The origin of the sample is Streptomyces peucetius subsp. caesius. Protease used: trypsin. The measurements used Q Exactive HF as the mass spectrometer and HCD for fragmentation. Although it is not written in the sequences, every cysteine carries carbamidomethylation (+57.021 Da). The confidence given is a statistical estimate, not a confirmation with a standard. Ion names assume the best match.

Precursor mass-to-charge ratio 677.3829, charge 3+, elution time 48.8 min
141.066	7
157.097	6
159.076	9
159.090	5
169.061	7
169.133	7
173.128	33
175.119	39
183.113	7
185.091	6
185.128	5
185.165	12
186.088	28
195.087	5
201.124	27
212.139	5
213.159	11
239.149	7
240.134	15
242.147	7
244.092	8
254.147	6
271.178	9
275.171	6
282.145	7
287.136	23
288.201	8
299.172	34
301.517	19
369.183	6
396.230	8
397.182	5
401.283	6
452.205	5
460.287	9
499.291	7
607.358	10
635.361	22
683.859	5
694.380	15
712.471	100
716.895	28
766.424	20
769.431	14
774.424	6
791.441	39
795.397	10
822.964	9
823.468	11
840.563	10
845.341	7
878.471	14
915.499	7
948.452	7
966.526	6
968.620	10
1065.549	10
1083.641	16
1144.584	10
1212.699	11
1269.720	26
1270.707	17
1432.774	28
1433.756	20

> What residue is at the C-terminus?
R, arginine.

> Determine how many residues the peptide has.
Residue count: 18.

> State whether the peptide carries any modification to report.
Modifications to report: none.

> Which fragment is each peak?
175.119 y1 +R | 288.201 y2 +L | 401.283 y3 +L | 712.471 y6 +PLT | 840.563 y7 +K | 968.620 y8 +Q | 1083.641 y9 +D | 1212.699 y10 +E | 1269.720 y11 +G | 635.361 y11(2+) | 1432.774 y12 +Y | 716.895 y12(2+) | 766.424 y13(2+) +V | 822.964 y14(2+) +L | 915.499 y16(2+) +GQ | 201.124 b2 +VT | 499.291 b5 +GQL | 271.178 y2-17 | 878.471 y15-17(2+) | 183.113 b2-18 | 240.134 b3-18 | 369.183 b4-17 | 173.128 a2 | 141.066 TG-18 internal | 159.076 TG internal | 185.165 LV-28 internal | 186.088 GQ internal | 213.159 LV internal | 242.147 QL internal | 244.092 DQ internal | 287.136 TGQ internal | 299.172 GQL internal | 823.468 y14(2+) iso1

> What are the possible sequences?
1) VTGQLVYGEDQKPLTLLR | 99%

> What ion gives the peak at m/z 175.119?
The peak at m/z 175.119 is assigned to y1, which represents the last residue (R), charge 1+.